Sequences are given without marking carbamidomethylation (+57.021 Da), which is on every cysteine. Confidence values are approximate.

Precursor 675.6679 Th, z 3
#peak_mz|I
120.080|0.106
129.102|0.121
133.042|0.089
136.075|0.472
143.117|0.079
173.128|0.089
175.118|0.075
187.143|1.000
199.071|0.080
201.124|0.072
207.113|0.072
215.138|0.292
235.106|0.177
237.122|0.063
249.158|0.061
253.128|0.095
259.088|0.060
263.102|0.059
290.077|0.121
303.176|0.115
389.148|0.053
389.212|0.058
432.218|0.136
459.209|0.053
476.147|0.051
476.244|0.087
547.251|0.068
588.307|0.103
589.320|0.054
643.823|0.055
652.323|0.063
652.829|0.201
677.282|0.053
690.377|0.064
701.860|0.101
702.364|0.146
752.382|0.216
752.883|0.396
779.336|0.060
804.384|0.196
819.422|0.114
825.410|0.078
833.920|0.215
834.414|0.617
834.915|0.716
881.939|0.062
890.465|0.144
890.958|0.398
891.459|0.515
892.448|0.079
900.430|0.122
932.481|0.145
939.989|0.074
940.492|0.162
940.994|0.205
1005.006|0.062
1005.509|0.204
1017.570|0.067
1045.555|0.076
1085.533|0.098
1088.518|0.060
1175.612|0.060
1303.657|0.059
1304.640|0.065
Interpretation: FGLAGDM[Oxidation]ALQSVETLSGGQK (confidence 0.90)
Mods: oxidation on M7
Theoretical neutral mass: 2023.9885 Da
Mass error: -3.2 ppm
Share of listed intensity explained: 9%
From protein: ABC transporter domain-containing protein (abcf-3, Q20306)
Protein's organism: Caenorhabditis elegans
Observed mass: 2023.982 Da
Assigned peaks:
- immonium F, 120.08
- y1-H2O, 129.10
- b4, 389.21
- y5, 476.24
- y6, 589.32
- y7, 690.38
- b8, 779.34
- y8, 819.42
- y10, 1005.51

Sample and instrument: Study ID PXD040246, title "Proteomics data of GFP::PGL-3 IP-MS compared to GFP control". Sample: Caenorhabditis elegans. Sample conditions: material: embryos; treatment: heat stress (26 °C); extract: GFP-Trap immunoprecipitation. Protease used: trypsin. Fragment spectra were generated by HCD and measured on Orbitrap Exploris 480.